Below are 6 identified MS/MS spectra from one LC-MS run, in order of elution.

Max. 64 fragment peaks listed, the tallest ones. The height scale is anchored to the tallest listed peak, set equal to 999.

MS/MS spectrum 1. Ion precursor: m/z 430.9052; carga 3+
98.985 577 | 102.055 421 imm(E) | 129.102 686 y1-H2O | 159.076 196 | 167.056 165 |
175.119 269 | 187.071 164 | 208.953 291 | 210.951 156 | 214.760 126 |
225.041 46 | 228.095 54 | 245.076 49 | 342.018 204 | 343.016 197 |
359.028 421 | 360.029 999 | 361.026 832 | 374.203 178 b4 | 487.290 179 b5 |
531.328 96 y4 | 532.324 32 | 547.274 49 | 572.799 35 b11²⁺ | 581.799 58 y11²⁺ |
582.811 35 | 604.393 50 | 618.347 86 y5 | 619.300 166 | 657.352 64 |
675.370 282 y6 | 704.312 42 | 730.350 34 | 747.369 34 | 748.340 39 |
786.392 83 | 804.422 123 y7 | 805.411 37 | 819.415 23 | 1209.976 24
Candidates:
#1 KGSTLEGSEVRK - very likely, 90%
Calculated mass: 1289.6939 Da; Mass error: -0.1 ppm

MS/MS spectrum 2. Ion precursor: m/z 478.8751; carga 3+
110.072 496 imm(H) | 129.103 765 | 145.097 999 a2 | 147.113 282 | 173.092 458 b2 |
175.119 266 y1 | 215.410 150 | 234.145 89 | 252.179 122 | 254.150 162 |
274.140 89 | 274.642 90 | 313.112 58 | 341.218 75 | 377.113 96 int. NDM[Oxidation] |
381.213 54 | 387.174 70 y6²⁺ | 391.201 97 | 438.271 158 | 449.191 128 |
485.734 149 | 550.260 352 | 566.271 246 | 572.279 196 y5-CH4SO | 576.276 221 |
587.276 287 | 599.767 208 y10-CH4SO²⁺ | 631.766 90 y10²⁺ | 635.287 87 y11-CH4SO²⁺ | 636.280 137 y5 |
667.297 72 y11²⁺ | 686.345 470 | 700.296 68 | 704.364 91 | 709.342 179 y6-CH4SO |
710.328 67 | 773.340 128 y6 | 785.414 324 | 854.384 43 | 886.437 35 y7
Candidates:
#1 TANDM[Oxidation]IHAENM[Oxidation]R - near certain, 99%
Calculated mass: 1433.6027 Da; Mass error: +0.5 ppm

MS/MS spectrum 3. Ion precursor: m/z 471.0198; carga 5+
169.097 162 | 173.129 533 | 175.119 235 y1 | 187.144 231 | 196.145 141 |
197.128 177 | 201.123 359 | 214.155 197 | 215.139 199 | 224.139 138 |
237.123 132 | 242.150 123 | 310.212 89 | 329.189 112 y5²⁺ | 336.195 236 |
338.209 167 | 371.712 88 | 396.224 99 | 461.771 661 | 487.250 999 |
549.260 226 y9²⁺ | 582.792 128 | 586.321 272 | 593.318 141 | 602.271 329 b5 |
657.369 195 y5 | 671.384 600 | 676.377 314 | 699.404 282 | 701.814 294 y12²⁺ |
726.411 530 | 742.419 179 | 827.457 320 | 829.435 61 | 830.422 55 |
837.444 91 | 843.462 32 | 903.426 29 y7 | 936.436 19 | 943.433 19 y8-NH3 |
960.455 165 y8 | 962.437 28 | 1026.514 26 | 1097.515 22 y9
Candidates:
#1 MREANFTVSSMHGDMPQKER - very likely, 90%
Calculated mass: 2350.0617 Da; Mass error: +0.4 ppm

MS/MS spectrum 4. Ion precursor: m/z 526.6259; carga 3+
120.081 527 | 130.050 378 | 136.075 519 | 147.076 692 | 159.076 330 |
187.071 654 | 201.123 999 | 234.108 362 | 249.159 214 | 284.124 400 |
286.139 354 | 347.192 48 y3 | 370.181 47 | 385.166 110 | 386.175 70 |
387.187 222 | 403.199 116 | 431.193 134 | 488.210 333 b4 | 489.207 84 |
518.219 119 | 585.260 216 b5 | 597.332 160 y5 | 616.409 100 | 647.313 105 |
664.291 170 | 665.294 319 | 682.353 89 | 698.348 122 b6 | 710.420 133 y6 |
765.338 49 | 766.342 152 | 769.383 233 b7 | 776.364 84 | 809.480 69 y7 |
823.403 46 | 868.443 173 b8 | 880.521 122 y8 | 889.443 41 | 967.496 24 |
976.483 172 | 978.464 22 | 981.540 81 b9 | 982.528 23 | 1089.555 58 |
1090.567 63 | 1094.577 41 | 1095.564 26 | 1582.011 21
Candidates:
#1 DRTDPLAVLHLAEK - near certain, 99%
Calculated mass: 1576.8573 Da; Mass error: -0.9 ppm

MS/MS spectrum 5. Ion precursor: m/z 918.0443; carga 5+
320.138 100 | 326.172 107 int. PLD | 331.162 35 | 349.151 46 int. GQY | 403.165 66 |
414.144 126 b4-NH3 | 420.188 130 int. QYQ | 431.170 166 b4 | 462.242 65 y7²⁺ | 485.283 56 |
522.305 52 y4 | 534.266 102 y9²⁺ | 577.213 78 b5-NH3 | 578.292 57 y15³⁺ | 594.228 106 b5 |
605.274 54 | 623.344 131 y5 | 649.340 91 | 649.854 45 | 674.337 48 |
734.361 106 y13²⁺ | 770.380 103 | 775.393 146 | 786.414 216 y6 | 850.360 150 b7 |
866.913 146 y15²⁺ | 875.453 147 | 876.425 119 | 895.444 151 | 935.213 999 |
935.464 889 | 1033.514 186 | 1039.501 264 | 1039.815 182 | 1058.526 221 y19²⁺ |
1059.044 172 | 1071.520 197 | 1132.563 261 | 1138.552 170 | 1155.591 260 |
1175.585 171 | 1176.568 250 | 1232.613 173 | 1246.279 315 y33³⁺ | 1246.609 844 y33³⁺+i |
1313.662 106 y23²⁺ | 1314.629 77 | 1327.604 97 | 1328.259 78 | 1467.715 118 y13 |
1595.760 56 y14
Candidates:
#1 MNGQYQQPLDSLNNDNKYSLFAVVNHQGTLESGHYTSFIR - very likely, 90%
Calculated mass: 4585.1721 Da; Mass error: +2.8 ppm

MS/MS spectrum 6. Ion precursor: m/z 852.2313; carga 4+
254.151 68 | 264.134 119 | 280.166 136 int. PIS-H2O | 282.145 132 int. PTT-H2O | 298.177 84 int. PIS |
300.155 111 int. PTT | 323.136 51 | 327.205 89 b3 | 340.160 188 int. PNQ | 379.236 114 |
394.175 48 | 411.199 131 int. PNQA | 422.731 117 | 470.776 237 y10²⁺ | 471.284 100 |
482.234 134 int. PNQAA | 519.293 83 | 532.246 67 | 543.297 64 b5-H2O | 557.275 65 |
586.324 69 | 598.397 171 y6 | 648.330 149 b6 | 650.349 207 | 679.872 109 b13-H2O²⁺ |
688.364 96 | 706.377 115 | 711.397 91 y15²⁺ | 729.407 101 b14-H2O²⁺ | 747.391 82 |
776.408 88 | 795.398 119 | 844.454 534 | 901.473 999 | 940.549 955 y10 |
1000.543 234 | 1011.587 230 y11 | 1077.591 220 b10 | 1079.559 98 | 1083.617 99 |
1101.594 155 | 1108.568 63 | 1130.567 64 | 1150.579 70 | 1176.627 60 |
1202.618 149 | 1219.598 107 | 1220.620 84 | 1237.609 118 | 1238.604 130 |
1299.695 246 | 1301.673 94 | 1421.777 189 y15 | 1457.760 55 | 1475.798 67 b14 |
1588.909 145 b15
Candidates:
#1 VVQSFSTSKLPTTVLPISVPNQAAPSSAPVAIAK - very likely, 90%
Calculated mass: 3404.8919 Da; Mass error: +1.2 ppm

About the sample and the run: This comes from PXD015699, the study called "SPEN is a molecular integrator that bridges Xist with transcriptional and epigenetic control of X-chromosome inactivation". The specimen is from Mus musculus. Nuclear extracts from 50 million cells, sonication and Benzonase digestion, overnight GFP-trap magnetic agarose immunoprecipitation, five washes. Recorded for this sample: material: nuclear extract; extract: GFP-trap immunoprecipitate. The peptides come from proteins digested with trypsin. The measurements used Q Exactive HF-X as the mass spectrometer and HCD for fragmentation.